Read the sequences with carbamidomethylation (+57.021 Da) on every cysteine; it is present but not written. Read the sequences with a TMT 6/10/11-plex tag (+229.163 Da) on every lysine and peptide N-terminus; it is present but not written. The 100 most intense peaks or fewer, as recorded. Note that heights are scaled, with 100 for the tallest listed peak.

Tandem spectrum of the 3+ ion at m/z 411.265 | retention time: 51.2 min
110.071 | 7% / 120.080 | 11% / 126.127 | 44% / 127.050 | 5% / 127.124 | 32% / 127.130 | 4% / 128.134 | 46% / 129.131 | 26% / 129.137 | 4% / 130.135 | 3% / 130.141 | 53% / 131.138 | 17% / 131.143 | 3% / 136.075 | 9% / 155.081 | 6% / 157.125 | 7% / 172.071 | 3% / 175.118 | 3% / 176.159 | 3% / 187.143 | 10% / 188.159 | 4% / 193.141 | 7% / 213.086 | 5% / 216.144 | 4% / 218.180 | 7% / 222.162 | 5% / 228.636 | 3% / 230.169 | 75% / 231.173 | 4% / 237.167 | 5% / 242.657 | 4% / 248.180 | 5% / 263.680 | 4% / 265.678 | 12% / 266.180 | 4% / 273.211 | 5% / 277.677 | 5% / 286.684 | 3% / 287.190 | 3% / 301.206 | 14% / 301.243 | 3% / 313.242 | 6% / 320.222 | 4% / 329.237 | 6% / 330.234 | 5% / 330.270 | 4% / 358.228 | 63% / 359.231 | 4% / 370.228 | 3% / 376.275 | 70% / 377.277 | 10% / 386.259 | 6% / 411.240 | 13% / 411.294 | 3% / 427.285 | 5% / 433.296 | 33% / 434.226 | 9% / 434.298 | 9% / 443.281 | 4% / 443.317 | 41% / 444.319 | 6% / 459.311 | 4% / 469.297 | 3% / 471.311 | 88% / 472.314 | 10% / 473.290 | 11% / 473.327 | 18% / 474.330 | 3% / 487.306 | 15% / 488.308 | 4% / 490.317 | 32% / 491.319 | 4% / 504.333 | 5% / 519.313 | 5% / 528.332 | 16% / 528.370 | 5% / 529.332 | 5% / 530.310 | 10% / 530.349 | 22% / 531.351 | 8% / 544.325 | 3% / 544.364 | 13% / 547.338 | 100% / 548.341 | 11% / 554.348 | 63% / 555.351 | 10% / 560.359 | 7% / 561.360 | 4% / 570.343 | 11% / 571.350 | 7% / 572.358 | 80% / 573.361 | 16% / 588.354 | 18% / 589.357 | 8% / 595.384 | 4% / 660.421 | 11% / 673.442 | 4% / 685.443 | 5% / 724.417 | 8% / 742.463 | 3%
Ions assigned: 547.338 is y3, 471.311 is b3, 572.358 is b4, 230.169 is tag ion, 376.275 is y1, 554.348 is b4-H2O, 358.228 is b2, 130.141 is tag reporter, 128.134 is tag reporter, 126.127 is tag reporter, 443.317 is a3, 127.124 is tag reporter, 490.317 is y2, 129.131 is tag reporter, 131.138 is tag reporter, 573.361 is b4 13C, 301.206 is b1, 544.364 is a4, 548.341 is y3 13C, 473.290 is y2-NH3, 660.421 is y4, 472.314 is b3 13C, 377.277 is y1 13C, 555.351 is b4-H2O 13C, 530.310 is y3-NH3, 444.319 is a3 13C, 330.234 is a2, 273.211 is a1, 685.443 is b5, 491.319 is y2 13C, 127.130 is tag reporter, 359.231 is b2 13C, 231.173 is tag ion 13C, 129.137 is tag reporter, 742.463 is b6, 172.071 is int(GN), 131.143 is tag reporter, 130.135 is tag reporter
Possible identities:
  AGITLGNK, very strong
Modified residues: only the fixed ones | Calculated mass: 1230.7702 Da | Taxon: Felis catus | Observed mass: 1230.773 Da | Residues whose order the peaks leave open: none

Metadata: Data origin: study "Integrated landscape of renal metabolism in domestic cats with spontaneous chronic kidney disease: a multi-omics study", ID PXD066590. The sample under study is from Felis catus. Recorded for this sample: material: kidney cortex. Protein cleavage by trypsin. Data acquired on Orbitrap Fusion Lumos.